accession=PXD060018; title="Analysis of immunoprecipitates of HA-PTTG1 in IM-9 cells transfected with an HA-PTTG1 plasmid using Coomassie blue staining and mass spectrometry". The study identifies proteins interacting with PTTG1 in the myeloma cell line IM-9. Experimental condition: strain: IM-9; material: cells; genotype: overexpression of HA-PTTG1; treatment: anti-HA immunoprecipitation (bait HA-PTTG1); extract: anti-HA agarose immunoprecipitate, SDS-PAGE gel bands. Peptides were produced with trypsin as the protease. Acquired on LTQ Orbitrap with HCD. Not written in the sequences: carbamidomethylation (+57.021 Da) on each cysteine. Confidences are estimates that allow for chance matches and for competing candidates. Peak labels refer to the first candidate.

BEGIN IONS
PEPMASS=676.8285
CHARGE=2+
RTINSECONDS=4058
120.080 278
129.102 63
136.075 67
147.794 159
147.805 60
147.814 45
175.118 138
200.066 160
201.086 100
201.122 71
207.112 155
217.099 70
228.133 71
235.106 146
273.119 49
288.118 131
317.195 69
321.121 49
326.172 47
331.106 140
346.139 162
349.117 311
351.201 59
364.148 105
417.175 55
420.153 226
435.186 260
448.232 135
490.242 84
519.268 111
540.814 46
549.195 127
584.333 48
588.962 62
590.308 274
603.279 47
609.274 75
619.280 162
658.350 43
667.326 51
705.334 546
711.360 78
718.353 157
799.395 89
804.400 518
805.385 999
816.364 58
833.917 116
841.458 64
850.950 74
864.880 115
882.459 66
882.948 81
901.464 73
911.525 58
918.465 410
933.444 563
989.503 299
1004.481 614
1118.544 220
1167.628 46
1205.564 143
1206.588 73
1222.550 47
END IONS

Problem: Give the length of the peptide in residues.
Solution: Residue count: 11.

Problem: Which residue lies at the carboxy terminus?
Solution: R, that is, arginine.

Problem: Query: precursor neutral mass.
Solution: The m/z less the proton mass (1.00728), all multiplied by 2, is 1351.642 Da.

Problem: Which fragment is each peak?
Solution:
175.118,y1
490.242,y3
619.280,y4
718.353,y5
805.385,y6
918.465,y7
989.503,y8
1118.544,y9
1205.564,y10
235.106,b2
364.148,b3
435.186,b4
217.099,b2-H2O
346.139,b3-H2O
417.175,b4-H2O
207.112,a2
288.118,SEA internal
120.080,Imm-F

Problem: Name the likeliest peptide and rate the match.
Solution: FSEAISVEWER
Chance of being right: 99%

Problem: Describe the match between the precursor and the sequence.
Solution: The error is +1.2 ppm relative to the theoretical m/z of 676.8277.

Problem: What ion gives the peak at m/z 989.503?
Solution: Ion: y8. m/z: 989.503. Corresponds to the last 8 residues (AISVEWER), charge 1+.